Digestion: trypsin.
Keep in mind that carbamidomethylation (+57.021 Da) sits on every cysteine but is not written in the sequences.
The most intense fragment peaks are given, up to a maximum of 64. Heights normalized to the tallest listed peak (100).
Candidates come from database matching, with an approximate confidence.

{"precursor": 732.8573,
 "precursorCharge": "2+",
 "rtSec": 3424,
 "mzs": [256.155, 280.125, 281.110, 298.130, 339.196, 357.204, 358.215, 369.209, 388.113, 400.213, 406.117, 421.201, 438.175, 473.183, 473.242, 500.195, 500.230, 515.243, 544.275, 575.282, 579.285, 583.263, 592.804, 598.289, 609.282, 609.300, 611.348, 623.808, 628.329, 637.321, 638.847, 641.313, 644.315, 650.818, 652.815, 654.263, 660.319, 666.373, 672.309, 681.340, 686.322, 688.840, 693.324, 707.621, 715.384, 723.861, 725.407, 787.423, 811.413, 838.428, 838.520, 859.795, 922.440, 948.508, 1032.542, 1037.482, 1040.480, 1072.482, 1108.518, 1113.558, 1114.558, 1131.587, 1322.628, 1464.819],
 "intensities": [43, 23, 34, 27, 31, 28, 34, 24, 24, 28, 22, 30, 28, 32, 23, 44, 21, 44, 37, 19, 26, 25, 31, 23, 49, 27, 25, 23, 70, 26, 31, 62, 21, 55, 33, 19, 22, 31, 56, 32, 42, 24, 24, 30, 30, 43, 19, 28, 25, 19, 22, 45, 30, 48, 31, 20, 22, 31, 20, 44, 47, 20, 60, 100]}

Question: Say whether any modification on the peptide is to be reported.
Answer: Negative.

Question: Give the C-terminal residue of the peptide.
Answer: F (phenylalanine).

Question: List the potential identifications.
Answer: AALTADEIAKEADF
How sure: 0.99

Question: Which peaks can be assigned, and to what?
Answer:
281.110 y2
339.196 b4-H2O
357.204 b4
400.213 internal-AKEA
592.804 b12++
609.282 y5
641.313 b13-H2O++
644.315 a7
652.815 y12-H2O++
672.309 b7
723.861 precursor-H2O++
838.428 b9-H2O
922.440 y8
1037.482 y9
1108.518 y10
1113.558 b11
1114.558 b11 M+1
1322.628 y12

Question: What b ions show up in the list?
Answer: b4, b7, b11 and b12.

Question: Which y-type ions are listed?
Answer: y2, y5, y8, y9, y10 and y12.

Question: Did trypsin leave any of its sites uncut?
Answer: The count is 1, after K10.